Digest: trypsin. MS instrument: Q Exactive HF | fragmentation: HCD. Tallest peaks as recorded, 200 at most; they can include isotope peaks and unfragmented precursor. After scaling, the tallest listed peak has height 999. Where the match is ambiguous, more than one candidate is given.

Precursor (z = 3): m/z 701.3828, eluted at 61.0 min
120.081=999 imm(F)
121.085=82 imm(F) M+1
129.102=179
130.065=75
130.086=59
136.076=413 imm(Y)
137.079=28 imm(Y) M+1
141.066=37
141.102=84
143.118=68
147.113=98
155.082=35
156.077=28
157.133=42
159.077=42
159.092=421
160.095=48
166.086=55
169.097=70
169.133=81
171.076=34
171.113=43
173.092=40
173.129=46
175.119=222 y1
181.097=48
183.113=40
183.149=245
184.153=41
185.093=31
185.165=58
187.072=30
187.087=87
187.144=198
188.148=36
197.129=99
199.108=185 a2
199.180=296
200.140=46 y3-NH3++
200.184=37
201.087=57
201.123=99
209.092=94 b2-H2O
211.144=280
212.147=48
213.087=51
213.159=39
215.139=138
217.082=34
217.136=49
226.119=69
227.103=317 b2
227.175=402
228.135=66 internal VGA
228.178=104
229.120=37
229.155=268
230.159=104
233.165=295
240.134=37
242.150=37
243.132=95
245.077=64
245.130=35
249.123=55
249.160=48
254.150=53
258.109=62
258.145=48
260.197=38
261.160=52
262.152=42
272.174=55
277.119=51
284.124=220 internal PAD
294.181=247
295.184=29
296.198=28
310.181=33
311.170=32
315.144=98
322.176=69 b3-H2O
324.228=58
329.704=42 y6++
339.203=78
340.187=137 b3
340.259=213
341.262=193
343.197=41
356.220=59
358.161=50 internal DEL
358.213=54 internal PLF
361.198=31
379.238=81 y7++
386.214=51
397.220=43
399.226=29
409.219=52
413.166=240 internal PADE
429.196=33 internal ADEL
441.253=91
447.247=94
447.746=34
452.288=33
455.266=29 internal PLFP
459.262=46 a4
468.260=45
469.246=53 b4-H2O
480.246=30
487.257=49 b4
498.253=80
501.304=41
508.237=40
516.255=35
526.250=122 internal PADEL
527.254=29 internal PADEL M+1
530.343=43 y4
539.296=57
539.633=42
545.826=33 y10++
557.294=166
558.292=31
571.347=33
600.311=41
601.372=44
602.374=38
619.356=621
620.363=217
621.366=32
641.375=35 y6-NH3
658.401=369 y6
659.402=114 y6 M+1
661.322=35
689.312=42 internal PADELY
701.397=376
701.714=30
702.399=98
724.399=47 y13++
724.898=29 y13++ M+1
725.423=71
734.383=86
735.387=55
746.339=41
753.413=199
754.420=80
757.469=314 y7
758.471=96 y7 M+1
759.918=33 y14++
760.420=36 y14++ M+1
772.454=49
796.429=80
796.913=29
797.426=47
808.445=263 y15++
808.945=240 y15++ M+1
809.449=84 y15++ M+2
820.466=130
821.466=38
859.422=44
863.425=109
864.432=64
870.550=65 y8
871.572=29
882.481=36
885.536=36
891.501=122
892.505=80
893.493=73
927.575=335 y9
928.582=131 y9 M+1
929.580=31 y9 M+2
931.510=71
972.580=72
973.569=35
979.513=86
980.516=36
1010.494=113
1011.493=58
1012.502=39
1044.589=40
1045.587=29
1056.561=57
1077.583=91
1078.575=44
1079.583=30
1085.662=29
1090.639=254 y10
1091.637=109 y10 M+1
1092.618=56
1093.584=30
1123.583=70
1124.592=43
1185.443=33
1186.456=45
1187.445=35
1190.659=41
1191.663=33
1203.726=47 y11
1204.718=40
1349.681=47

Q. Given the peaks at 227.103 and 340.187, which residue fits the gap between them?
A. Observed difference: 113.084. Matching residue: leucine or isoleucine (L/I). Residue mass: 113.084.

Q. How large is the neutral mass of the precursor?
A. Subtract 1.00728 from the m/z and multiply the result by 3: 2101.127 Da.

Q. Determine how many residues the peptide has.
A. The peptide is 19 residues long.

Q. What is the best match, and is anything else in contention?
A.
1) EPLFPADELYGIVGANLKR [confident]

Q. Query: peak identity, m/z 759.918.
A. At m/z 759.918 the ion is y14++, which denotes the last 14 residues (ADELYGIVGANLKR), charge 2+.

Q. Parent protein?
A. Methylcrotonoyl-CoA carboxylase beta chain, mitochondrial (Mccc2, Q3ULD5), residues 309 to 327.